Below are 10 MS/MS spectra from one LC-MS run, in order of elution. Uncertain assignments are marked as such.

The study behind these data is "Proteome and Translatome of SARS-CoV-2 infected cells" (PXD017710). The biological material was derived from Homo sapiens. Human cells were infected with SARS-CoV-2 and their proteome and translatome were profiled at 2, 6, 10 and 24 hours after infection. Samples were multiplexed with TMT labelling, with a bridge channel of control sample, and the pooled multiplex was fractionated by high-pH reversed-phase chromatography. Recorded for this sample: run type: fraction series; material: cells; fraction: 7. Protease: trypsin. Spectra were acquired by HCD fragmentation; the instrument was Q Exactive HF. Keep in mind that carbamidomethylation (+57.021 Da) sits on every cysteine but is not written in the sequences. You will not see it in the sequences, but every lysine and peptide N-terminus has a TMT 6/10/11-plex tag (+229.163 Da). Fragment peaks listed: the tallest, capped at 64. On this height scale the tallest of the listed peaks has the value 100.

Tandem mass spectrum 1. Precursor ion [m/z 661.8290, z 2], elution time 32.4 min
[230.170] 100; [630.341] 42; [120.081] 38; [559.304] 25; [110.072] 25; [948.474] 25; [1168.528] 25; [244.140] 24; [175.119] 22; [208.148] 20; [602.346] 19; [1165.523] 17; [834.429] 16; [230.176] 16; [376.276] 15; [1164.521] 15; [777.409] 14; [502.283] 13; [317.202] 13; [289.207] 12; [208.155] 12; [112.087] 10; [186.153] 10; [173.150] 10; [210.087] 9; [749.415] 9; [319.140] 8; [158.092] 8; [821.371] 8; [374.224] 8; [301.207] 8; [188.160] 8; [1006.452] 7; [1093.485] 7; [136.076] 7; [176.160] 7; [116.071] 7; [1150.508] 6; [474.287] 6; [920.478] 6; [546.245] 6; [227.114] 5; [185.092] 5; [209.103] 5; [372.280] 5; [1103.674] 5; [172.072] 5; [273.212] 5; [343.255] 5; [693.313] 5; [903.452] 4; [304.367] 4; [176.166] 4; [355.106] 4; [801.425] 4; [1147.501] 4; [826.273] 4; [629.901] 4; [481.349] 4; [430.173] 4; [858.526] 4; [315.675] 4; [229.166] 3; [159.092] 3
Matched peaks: no ion series assigned
Call: not identified

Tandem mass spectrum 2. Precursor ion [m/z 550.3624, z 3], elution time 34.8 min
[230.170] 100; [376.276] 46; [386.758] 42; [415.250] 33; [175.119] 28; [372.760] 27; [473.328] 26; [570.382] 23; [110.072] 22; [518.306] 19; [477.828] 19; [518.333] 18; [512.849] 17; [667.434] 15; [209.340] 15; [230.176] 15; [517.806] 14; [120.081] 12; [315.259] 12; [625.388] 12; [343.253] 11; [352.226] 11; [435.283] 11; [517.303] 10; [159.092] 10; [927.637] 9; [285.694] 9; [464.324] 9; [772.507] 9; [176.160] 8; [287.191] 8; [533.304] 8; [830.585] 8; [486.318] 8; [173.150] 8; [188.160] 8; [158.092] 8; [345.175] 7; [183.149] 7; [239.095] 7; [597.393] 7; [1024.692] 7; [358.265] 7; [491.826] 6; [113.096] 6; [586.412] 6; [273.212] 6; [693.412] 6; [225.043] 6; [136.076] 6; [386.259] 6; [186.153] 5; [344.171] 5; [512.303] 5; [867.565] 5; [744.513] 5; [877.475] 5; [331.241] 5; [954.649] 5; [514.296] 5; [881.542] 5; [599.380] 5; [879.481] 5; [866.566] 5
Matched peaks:
376.28 y1 +K
830.59 y3 +PK
927.64 y4 +P
464.32 y4++
1024.69 y5 +P
512.85 y5++
287.19 b1 +G
415.25 b2 +Q
512.30 b3 +P
625.39 b4 +L
358.27 y1-H2O
597.39 a4
230.17 whole tag
Call: GQPLPPPKK
Probability correct: 85%
Alternative assignments: none of these (confidence 15%)

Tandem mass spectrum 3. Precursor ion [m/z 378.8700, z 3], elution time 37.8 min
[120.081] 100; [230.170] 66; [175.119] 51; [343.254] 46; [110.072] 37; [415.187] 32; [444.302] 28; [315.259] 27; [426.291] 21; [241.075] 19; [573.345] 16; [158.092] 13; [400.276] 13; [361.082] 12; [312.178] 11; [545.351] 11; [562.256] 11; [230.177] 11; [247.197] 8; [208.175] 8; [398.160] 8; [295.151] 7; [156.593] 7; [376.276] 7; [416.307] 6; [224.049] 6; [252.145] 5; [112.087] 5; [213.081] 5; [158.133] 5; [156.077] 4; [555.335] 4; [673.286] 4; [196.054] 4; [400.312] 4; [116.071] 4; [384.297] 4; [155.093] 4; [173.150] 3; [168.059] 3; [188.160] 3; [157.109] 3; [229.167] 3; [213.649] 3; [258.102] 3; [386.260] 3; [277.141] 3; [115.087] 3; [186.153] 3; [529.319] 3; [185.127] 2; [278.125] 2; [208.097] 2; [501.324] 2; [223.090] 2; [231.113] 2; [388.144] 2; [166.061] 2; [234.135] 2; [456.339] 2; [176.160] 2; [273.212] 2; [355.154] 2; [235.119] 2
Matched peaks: no ion series assigned
Call: unknown

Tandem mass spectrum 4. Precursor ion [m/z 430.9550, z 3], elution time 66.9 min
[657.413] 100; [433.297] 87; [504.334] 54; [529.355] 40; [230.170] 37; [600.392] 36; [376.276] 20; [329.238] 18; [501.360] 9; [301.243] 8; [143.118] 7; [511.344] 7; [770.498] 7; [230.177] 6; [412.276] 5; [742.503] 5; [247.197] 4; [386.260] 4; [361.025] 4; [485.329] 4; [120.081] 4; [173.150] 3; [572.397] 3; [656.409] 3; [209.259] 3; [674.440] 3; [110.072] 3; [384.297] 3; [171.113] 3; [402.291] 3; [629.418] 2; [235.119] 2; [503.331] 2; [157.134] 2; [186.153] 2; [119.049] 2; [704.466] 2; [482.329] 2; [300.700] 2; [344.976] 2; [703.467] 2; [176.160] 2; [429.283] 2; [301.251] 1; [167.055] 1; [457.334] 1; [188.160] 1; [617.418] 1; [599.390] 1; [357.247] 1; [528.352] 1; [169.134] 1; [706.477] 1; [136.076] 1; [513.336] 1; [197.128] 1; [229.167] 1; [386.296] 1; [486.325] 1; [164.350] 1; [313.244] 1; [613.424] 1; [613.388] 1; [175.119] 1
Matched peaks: no ion series assigned
Call: no peptide assigned

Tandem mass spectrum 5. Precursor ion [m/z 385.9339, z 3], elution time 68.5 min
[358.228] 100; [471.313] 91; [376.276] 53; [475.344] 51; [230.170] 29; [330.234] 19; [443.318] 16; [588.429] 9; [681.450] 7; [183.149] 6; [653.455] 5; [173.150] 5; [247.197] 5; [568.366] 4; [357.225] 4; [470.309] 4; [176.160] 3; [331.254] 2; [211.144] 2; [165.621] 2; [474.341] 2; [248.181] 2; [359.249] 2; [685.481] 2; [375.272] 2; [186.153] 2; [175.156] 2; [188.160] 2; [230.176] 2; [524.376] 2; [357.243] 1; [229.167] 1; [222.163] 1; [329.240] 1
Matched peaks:
376.28 y1 +K
475.34 y2 +V
588.43 y3 +I
685.48 y4 +P
229.17 y4+++
358.23 b2 +AG
471.31 b3 +L
568.37 b4 +P
681.45 b5 +I
359.25 y1-NH3
330.23 a2
443.32 a3
653.46 a5
183.15 int(LP-CO)
211.14 int(LP)
230.17 whole tag
Call: AGLPIVK
Probability correct: 25%
Alternative assignments: AGLPVIK (confidence 25%); none of these (confidence 50%)
The peaks leave doubt about the order of one residue pair.

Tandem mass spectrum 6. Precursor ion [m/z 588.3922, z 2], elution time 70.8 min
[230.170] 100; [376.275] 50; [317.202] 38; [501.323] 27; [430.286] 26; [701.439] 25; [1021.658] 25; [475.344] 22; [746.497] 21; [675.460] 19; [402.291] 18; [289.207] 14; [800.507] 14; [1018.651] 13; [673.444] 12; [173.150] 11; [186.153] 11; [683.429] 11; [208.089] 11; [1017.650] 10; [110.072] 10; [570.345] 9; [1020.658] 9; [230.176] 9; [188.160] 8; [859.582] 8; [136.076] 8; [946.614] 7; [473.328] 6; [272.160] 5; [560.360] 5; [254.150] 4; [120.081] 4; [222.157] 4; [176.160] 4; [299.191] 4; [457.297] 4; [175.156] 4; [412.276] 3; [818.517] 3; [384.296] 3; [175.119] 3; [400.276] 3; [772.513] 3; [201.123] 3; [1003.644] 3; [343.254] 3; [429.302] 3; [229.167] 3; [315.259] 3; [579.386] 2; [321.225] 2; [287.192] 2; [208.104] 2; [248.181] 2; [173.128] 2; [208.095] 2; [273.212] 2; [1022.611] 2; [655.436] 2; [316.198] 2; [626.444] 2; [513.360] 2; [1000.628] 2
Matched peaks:
376.28 y1 +K
475.34 y2 +V
675.46 y4 +SL
746.50 y5 +A
859.58 y6 +I
317.20 b1 +S
430.29 b2 +I
501.32 b3 +A
701.44 b5 +SL
800.51 b6 +V
412.28 b2-H2O
570.35 b4-H2O
683.43 b5-H2O
289.21 a1
402.29 a2
473.33 a3
673.44 a5
772.51 a6
579.39 parent-H2O++
173.13 int(SL-CO)
201.12 int(SL)
254.15 int(IAS-H2O)
272.16 int(IAS)
230.17 whole tag
Call: SIASLVK
Probability correct: 70%
Alternative assignments: none of these (confidence 30%)

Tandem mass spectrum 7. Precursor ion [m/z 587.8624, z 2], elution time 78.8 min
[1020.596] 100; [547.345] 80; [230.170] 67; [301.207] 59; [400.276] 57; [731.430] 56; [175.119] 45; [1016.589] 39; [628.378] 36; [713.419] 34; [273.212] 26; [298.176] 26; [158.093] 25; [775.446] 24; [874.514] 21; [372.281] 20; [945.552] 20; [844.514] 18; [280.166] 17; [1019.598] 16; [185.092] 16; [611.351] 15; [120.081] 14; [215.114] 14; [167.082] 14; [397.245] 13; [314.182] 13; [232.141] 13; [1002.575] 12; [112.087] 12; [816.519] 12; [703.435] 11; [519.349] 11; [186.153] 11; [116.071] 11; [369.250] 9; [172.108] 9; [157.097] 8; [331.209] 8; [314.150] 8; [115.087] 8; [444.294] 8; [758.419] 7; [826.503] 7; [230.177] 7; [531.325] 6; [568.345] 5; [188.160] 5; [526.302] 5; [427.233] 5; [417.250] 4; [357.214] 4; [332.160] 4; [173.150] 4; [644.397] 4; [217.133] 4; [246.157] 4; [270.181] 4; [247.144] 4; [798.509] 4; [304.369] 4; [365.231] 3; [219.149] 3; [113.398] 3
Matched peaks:
175.12 y1 +R
331.21 y3 +GV
444.29 y4 +L
644.40 y6 +SI
531.33 b3 +LMG
731.43 b5 +SI
844.51 b6 +L
158.09 y1-NH3
314.18 y3-NH3
713.42 b5-H2O
826.50 b6-H2O
703.44 a5
816.52 a6
112.09 imm R-NH3
230.17 whole tag
Call: LMGSILGVR
Probability correct: 35%
Alternative assignments: none of these (confidence 65%)

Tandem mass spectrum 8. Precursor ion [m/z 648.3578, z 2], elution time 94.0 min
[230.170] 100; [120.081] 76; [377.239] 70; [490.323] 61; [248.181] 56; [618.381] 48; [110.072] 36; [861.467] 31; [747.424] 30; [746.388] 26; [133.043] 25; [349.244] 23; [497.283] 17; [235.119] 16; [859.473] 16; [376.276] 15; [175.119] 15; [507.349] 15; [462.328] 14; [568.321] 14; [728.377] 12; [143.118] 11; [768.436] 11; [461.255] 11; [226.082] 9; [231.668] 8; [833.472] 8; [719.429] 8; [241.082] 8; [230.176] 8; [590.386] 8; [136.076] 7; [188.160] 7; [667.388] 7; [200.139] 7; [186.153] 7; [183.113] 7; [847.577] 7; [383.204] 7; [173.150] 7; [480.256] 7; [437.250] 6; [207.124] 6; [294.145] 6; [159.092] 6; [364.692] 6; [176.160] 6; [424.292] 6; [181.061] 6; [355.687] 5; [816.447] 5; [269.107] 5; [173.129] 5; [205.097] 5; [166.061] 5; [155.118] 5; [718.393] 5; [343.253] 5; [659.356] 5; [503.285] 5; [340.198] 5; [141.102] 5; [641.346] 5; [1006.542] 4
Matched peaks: no ion series assigned
Call: not identified
Several fragments fit a peptide of similar m/z: SSGPTSLFAVTVAPPGAR (3+, m/z 648.70): y1 175.12, b3 461.26, y5 497.28, y6 568.32, b5 659.36, y7 667.39, b6 746.39, y8 768.44, b7 859.47, b8 1006.54

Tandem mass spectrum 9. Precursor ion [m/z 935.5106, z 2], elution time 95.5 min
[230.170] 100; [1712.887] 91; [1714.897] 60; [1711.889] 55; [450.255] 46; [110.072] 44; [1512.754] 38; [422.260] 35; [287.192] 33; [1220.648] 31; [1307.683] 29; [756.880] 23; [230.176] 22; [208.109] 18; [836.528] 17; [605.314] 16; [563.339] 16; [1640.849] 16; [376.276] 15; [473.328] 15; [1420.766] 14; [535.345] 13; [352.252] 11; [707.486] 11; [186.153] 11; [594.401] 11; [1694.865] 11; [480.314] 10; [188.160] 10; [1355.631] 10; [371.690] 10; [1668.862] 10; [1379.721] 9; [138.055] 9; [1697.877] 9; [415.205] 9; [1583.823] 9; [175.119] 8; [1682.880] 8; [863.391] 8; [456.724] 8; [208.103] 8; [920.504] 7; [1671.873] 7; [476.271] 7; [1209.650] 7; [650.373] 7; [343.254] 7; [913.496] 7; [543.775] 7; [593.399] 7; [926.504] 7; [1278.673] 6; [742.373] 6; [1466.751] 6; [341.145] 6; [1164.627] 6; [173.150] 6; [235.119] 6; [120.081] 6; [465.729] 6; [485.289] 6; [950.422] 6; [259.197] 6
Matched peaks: no ion series assigned
Call: none found

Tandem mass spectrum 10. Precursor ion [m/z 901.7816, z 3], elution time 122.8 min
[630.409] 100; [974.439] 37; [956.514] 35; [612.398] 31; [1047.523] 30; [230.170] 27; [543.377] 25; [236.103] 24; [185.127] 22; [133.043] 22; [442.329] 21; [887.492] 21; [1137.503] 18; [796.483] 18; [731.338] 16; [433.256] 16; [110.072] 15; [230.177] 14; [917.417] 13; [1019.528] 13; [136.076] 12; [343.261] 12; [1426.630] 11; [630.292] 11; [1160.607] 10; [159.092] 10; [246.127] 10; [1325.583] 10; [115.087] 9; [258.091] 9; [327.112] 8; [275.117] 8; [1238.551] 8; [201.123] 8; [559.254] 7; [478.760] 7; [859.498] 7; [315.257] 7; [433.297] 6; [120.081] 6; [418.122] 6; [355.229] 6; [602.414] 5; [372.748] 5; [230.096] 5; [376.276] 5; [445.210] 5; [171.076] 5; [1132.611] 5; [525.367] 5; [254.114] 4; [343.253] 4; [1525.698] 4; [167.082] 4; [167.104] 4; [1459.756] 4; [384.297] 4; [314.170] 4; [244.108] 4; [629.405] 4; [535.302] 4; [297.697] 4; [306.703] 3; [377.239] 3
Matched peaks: no ion series assigned
Call: no reliable match